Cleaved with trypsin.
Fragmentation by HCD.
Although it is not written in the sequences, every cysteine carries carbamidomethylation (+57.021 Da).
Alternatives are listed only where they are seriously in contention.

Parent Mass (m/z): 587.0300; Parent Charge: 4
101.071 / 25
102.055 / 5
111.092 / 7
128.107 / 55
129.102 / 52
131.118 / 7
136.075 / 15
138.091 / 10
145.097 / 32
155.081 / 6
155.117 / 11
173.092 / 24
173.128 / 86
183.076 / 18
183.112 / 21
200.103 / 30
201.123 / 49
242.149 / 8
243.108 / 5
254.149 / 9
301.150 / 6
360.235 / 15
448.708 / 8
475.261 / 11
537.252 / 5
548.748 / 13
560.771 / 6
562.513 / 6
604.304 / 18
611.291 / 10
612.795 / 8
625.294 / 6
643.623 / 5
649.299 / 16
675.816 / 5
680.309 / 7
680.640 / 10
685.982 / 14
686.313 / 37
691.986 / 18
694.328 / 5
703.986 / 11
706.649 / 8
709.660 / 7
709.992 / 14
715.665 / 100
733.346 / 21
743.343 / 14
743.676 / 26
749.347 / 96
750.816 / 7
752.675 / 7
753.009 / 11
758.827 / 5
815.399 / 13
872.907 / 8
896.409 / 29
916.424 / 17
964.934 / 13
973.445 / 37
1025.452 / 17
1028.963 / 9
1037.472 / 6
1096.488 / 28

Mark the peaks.
360.24 y3 +RGK, 475.26 y4 +D, 604.30 y5 +E, 733.35 y6 +E, 896.41 y7 +Y, 448.71 y7^2, 1025.45 y8 +E, 1096.49 y9 +A, 548.75 y9^2, 612.80 y10^2 +K, 694.33 y11^2 +Y, 815.40 y13^2 +KN, 872.91 y14^2 +D, 916.42 y15^2 +S, 611.29 y15^3, 973.45 y16^2 +N, 649.30 y16^3, 1037.47 y17^2 +Q, 691.99 y17^3, 715.67 y18^3 +A, 749.35 y19^3 +T, 201.12 b2 +VT, 129.10 y1-H2O, 964.93 y16-NH3^2, 1028.96 y17-NH3^2, 183.11 b2-H2O, 254.15 b3-H2O, 173.13 a2, 145.10 int. TA-CO, 155.08 int. TA-H2O, 173.09 int. TA, 200.10 int. AQ, 243.11 int. QN, 301.15 int. TAQ, 101.07 imm Q, 102.06 imm E, 136.08 imm Y

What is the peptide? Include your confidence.
VTAQNSDKNYKAEYEEDRGK (confident)

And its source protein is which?
Nebulin (NEB, P20929), residues 449 to 468.

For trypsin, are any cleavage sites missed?
3 missed: after K8, K11 and R18.

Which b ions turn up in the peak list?
b2.